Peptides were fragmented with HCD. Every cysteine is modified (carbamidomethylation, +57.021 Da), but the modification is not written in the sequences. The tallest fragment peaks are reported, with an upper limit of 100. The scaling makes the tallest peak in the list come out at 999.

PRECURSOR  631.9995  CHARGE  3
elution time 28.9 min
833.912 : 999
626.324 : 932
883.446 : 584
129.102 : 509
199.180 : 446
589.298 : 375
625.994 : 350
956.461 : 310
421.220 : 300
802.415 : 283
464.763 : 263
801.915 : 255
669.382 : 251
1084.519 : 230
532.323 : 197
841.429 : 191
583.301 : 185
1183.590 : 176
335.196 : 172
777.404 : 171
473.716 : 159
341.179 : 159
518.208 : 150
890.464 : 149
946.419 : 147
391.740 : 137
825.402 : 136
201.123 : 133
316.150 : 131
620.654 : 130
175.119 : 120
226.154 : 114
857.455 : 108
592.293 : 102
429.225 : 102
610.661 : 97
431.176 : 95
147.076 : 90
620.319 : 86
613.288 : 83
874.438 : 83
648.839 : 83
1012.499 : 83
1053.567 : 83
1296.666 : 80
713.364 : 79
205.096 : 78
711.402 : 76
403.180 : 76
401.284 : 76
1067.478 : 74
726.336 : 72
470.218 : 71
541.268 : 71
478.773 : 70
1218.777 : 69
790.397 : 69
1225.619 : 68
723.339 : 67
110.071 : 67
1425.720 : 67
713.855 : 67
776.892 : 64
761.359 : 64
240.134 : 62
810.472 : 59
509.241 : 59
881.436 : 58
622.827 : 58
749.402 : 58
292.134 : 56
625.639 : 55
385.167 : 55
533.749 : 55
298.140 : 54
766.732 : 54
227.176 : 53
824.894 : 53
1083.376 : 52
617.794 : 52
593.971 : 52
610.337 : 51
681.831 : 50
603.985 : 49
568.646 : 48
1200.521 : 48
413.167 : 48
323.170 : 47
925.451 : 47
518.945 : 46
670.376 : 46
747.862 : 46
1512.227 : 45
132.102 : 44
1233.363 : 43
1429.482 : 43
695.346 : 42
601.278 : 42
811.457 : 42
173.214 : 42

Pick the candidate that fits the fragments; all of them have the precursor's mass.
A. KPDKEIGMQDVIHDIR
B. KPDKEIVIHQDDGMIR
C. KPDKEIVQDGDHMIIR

Option C, KPDKEIVQDGDHMIIR.

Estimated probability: 0.99
Matched peaks:
175.119,y1 +R
401.284,y3 +II
532.323,y4 +M
669.382,y5 +H
335.196,y5²⁺
841.429,y7 +GD
421.220,y7²⁺
956.461,y8 +D
1084.519,y9 +Q
1183.590,y10 +V
592.293,y10²⁺
1296.666,y11 +I
648.839,y11²⁺
1425.720,y12 +E
713.364,y12²⁺
777.404,y13²⁺ +K
883.446,y15²⁺ +PD
589.298,y15³⁺
226.154,b2 +KP
341.179,b3 +D
711.402,b6 +KEI
810.472,b7 +V
1053.567,b9 +QD
1225.619,b11 +GD
681.831,b12²⁺ +H
470.218,y8-NH3²⁺
1067.478,y9-NH3
533.749,y9-H2O²⁺
583.301,y10-H2O²⁺
874.438,y15-H2O²⁺
323.170,b3-H2O
625.994,prec-H2O³⁺
626.324,prec-NH3³⁺
199.180,internal-II-CO
227.176,internal-II
110.071,immonium H